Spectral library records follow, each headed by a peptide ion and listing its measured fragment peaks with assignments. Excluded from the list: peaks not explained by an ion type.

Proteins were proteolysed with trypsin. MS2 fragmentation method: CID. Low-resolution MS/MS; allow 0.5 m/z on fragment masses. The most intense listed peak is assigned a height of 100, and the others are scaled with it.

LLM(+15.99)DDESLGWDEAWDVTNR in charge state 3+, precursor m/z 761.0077
390.0, 62% = y3
604.0, 100% = y5 or b5
715.2, 24% = b6-H2O
733.1, 42% = b6
746.2, 57% = b13 2+
790.1, 52% = y6
791.2, 32% = y6 isotope
820.0, 28% = b7
839.2, 57% = y14 2+ or b14 2+
933.2, 38% = b8
946.4, 63% = b16 2+
997.3, 78% = b17 2+
1176.2, 30% = b10
P(correct): 99%

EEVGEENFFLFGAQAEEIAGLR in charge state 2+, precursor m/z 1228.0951
658.2, 18% = y6
787.2, 22% = y7
858.1, 20% = y8
859.2, 10% = y8 isotope
916.0, 16% = b8-H2O
917.0, 20% = b8-NH3
986.2, 30% = y9
1049.3, 11% = y19 2+
1057.3, 13% = y10
1058.2, 11% = y10 isotope
1063.1, 15% = b9-H2O
1114.2, 100% = y11
1115.3, 59% = y11 isotope
1163.4, 10% = y21 2+
1166.3, 16% = a10
1176.2, 9% = b10-H2O
1177.2, 17% = b10-NH3
1261.3, 58% = y12
1262.3, 47% = y12 isotope
1341.2, 21% = b11
1342.2, 18% = b11 isotope
1374.4, 33% = y13
1375.4, 24% = y13 isotope
1521.3, 19% = y14
1668.4, 18% = b15 or y15
P(correct): 99%